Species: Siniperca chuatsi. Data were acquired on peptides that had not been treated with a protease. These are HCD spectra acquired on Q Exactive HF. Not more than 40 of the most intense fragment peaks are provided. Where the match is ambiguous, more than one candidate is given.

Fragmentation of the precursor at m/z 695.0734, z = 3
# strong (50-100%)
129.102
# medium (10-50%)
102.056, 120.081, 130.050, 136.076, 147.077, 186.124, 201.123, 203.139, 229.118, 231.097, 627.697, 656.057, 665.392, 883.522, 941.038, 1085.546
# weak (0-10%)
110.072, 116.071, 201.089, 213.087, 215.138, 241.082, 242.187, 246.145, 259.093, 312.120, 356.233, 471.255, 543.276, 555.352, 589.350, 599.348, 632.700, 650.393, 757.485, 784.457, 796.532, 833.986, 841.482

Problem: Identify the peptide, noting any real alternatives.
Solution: VGKADKEIEDLKIKVVDLA (secure, 99%)

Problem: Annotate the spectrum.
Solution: 102.056 is imm(E), 129.102 is a2, 186.124 is internal-GK, 201.123 is internal-DL-CO, 203.139 is y2, 229.118 is internal-DL, 242.187 is internal-LK, 356.233 is b4, 471.255 is b5, 543.276 is b10++, 599.348 is b6, 757.485 is y7, 784.457 is b14++, 833.986 is b15++, 841.482 is b8, 883.522 is b16++, 941.038 is b17++, 1085.546 is b10